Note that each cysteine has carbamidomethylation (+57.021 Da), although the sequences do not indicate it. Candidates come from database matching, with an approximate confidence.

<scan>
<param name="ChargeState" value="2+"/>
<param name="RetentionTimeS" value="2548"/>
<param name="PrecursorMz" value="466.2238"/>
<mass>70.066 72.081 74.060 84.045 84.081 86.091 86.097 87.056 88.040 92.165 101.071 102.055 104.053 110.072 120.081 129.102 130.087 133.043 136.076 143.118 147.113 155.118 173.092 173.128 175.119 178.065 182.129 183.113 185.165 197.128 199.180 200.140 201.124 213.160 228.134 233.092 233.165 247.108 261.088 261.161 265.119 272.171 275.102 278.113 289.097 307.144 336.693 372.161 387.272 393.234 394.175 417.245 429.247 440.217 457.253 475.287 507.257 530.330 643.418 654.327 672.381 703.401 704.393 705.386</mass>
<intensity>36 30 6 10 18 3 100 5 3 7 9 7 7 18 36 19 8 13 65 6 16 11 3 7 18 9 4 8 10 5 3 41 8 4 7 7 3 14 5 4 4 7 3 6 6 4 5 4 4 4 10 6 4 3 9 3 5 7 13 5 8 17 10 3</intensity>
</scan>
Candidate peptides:
* YNFLSCK (prob. 99%)
Calculated monoisotopic mass: 930.4269 Da; Mass error: +6.6 ppm; Explained intensity: 42%; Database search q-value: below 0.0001; Source protein: Palmitoyl thioesterase CPT1C (Cpt1c, Q8BGD5); Taxon: Mus musculus; Order not fixed by the main ion series: Y1-N2
Peaks accounted for:
mz,ion
86.097,immonium L/I
136.076,immonium Y
120.081,immonium F
129.102,y1-H2O
84.081,immonium K-NH3
147.113,y1
133.043,immonium C(cam)
394.175,y3
130.087,y1-NH3
278.113,b2
654.327,y5
507.257,y4
261.088,b2-NH3
87.056,immonium N
307.144,y2

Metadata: Taxon: Mus musculus. The sample: material: brain tryptic digest; dose: 100 ng peptide injected. Digest: trypsin. Spectra were recorded on Q Exactive using HCD fragmentation.